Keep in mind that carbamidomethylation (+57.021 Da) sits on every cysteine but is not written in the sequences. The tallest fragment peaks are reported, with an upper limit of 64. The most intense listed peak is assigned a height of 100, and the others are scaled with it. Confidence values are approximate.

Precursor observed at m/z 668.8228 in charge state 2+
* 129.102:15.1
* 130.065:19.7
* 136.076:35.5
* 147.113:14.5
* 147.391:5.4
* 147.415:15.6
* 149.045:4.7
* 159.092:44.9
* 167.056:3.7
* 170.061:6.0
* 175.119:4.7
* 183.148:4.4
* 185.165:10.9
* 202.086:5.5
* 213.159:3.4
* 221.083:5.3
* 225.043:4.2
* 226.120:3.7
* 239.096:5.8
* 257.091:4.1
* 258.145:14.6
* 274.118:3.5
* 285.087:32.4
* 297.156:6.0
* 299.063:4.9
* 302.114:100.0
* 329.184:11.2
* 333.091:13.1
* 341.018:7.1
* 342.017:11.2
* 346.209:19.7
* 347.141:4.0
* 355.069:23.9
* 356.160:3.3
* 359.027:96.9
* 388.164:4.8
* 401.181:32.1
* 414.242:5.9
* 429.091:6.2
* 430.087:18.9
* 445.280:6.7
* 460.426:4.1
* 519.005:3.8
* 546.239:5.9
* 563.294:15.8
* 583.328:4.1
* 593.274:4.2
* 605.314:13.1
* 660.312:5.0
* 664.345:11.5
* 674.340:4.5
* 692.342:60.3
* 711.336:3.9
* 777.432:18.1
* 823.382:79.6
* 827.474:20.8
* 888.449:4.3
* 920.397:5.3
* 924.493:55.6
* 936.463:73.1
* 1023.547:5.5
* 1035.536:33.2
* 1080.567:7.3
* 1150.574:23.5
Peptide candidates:
- WDVLMSCVQAK - 99%
Calculated monoisotopic mass: 1335.6315 Da
Precursor mass error: -0.4 ppm
Cleavages seen: 9 of 10
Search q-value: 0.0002
From protein: Eukaryotic translation initiation factor 2D (LOC113502877, A0A7E5WI95)
Measured neutral mass: 1335.631 Da
Stretches of unproven order: Q9-A10
Annotation:
* 129.102:15.1 <y1-18>
* 130.065:19.7 <n/a>
* 136.076:35.5 <n/a>
* 147.113:14.5 <y1>
* 147.391:5.4 <n/a>
* 147.415:15.6 <n/a>
* 149.045:4.7 <n/a>
* 159.092:44.9 <Imm-W>
* 167.056:3.7 <n/a>
* 170.061:6.0 <n/a>
* 175.119:4.7 <n/a>
* 183.148:4.4 <n/a>
* 185.165:10.9 <VL-28 internal>
* 202.086:5.5 <n/a>
* 213.159:3.4 <VL internal>
* 221.083:5.3 <n/a>
* 225.043:4.2 <n/a>
* 226.120:3.7 <n/a>
* 239.096:5.8 <n/a>
* 257.091:4.1 <n/a>
* 258.145:14.6 <n/a>
* 274.118:3.5 <a2>
* 285.087:32.4 <n/a>
* 297.156:6.0 <n/a>
* 299.063:4.9 <n/a>
* 302.114:100.0 <b2>
* 329.184:11.2 <y3-17>
* 333.091:13.1 <n/a>
* 341.018:7.1 <n/a>
* 342.017:11.2 <n/a>
* 346.209:19.7 <y3>
* 347.141:4.0 <SCV internal>
* 355.069:23.9 <n/a>
* 356.160:3.3 <n/a>
* 359.027:96.9 <n/a>
* 388.164:4.8 <CVQ internal>
* 401.181:32.1 <b3>
* 414.242:5.9 <n/a>
* 429.091:6.2 <n/a>
* 430.087:18.9 <n/a>
* 445.280:6.7 <y4>
* 460.426:4.1 <n/a>
* 519.005:3.8 <n/a>
* 546.239:5.9 <n/a>
* 563.294:15.8 <n/a>
* 583.328:4.1 <n/a>
* 593.274:4.2 <n/a>
* 605.314:13.1 <y5>
* 660.312:5.0 <p-17(2+)>
* 664.345:11.5 <n/a>
* 674.340:4.5 <y6-18>
* 692.342:60.3 <y6>
* 711.336:3.9 <n/a>
* 777.432:18.1 <n/a>
* 823.382:79.6 <y7>
* 827.474:20.8 <n/a>
* 888.449:4.3 <n/a>
* 920.397:5.3 <n/a>
* 924.493:55.6 <n/a>
* 936.463:73.1 <y8>
* 1023.547:5.5 <n/a>
* 1035.536:33.2 <y9>
* 1080.567:7.3 <n/a>
* 1150.574:23.5 <y10>

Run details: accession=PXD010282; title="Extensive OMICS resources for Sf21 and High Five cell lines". The study covers Spodoptera frugiperda and Trichoplusia ni. Sample conditions: strain: High Five; material: cells; extract: tryptic peptides, high pH reversed-phase prefractionated; method: MaxQuant Andromeda peak list, HCD FTMS. Digested with trypsin. Fragment m/z values are singly charged equivalents where a charge could be assigned, and as recorded otherwise.